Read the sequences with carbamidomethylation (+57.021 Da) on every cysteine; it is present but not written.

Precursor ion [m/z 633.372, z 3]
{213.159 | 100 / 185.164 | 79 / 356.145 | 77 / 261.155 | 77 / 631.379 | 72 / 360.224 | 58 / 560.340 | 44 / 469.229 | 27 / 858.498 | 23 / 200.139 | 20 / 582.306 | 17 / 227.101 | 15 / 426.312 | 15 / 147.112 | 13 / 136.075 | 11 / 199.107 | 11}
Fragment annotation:
y1 147.112
y3 261.155
y4 360.224
y6 560.340
y7 631.379
y9 858.498
b2 213.159
a2 185.164
PE-CO internal 199.107
PE internal 227.101
PEE internal 356.145
LPEE internal 469.229
Call: LVLPEELFVNIATVVGGK (good, 90%)
Modifications: none
Calculated mass: 1897.0925 Da
Explained intensity: 90%
Backbone bonds with an ion: 7 of 17
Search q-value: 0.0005
From protein: Reticulon-like protein (LOC100782928, A0A0R0EZ62)
Taxon: Glycine max
Neutral mass: 1897.094 Da

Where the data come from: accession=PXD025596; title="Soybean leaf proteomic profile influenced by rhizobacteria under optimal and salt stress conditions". The sample under study is from Glycine max. The sample: material: leaf; setting: growth chamber, vermiculite; time: 28 days after planting. The protease here was trypsin. Acquisition was done on Q Exactive HF.